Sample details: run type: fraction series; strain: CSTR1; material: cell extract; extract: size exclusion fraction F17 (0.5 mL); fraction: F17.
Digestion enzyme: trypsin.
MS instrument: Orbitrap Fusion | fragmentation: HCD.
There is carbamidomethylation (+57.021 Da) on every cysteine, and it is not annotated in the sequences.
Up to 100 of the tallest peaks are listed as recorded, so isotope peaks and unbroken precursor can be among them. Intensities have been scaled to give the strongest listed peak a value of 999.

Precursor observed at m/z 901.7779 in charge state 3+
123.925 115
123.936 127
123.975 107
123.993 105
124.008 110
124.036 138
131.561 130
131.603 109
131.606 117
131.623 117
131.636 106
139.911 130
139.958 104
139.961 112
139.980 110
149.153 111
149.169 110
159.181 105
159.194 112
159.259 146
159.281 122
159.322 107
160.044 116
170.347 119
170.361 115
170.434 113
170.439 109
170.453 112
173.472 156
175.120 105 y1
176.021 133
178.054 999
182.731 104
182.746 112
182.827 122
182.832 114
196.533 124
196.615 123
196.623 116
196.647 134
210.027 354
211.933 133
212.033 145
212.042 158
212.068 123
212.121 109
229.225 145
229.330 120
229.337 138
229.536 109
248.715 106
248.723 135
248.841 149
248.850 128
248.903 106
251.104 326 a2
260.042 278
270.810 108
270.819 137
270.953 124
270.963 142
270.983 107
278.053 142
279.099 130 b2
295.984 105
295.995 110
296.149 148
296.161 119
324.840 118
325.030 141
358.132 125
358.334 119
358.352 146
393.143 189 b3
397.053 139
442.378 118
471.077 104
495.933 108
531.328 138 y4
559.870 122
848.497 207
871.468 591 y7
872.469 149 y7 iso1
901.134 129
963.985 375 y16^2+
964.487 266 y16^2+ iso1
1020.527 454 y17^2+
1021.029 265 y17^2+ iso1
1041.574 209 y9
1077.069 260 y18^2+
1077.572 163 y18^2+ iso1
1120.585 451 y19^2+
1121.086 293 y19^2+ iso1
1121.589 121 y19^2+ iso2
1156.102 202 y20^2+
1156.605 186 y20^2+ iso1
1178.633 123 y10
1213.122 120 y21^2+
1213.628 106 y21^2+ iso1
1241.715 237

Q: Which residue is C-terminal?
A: Arginine (R)

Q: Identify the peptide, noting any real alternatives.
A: {"DYNASLICLTMDKHGIPQDVEKR": "near certain"}

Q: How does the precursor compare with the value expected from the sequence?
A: Error in ppm: -1.4 (calculated m/z 901.7792).